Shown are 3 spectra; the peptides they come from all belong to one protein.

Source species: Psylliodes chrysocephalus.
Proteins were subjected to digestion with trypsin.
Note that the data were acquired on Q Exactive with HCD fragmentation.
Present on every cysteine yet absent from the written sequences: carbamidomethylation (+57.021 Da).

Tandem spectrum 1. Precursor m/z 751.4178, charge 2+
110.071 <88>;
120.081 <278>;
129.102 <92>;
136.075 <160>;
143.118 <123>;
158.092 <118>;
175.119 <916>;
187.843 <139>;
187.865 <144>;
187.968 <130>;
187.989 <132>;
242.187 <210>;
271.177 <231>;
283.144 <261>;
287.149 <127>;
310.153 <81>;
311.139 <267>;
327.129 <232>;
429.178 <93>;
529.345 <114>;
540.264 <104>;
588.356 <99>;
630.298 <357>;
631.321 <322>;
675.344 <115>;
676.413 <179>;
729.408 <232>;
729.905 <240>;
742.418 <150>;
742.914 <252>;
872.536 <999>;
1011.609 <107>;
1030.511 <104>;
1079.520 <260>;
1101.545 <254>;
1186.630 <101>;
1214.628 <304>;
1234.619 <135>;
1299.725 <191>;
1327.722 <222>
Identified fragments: 175.12 y1 +R, 529.35 y5, 676.41 y6 +F, 872.54 y8 +PV, 588.36 y10(2+) +FR, 327.13 b3 +(pyro)-QNT, 630.30 b5 +FR, 1030.51 b9, 1101.55 b10 +A, 1214.63 b11 +L, 1327.72 b12 +L, 158.09 y1-NH3, 271.18 y2-NH3, 1011.61 y9-NH3, 1186.63 a11, 1299.73 a12, 742.42 prec-H2O(2+), 120.08 immonium F, 742.91 prec-H2O(2+) 13C
Plausible peptides:
1) (pyro)-QNTFRPVFGALLR, high, 99%

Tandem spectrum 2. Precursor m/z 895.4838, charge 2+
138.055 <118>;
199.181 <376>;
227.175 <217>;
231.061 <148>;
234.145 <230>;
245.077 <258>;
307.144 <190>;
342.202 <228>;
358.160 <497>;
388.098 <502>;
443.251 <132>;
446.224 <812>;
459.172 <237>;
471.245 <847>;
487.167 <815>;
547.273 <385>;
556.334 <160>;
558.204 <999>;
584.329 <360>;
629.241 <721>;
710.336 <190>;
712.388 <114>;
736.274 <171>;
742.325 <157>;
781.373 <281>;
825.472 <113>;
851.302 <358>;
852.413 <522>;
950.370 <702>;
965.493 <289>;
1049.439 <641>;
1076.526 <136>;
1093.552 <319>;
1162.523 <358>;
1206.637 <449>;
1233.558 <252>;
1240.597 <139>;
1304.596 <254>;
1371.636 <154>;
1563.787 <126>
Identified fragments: 234.15 y2 +SK, 446.22 y4 +PD, 547.27 y5 +T, 710.34 y6 +Y, 781.37 y7 +A, 852.41 y8 +A, 965.49 y9 +I, 1093.55 y10 +Q, 1206.64 y11 +I, 1563.79 y14 +DEI, 227.18 b2 +LI, 342.20 b3 +D, 471.25 b4 +E, 584.33 b5 +I, 825.47 b7 +IQ, 1076.53 y10-NH3, 199.18 a2, 443.25 a4, 556.33 a5, 245.08 int DE, 358.16 int IDE
Plausible peptides:
1) LIDEIIQIAAYTPDSK, high, 99%

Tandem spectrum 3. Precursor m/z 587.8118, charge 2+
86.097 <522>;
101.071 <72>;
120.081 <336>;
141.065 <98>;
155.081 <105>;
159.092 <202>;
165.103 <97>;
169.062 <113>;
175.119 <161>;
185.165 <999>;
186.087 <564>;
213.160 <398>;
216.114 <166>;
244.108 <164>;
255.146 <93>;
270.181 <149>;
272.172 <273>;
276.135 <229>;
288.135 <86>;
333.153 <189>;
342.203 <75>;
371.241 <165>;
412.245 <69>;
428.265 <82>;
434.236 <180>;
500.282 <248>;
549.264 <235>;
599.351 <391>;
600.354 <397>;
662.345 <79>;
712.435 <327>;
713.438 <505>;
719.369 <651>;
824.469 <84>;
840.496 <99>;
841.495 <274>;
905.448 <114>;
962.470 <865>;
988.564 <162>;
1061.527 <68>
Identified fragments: 175.12 y1 +R, 434.24 y4 +TTG, 549.26 y5 +D, 662.35 y6 +I, 719.37 y7 +G, 905.45 y8 +W, 962.47 y9 +G, 213.16 b2 +LV, 270.18 b3 +G, 185.17 a2, 216.11 int GW-CO, 244.11 int GW, 86.10 immonium L/I, 159.09 immonium W
Plausible peptides:
1) LVGWGIDTTGR, fairly high, 90%

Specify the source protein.
Maternal protein exuperantia (PSYICH_LOCUS9184, A0A9P0GGP8).

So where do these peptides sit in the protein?
LVGWGIDTTGR (34-44), LIDEIIQIAAYTPDSK (46-61), QNTFRPVFGALLR (268-280).

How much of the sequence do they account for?
The coverage comes to 40 of 435 residues, or 9%.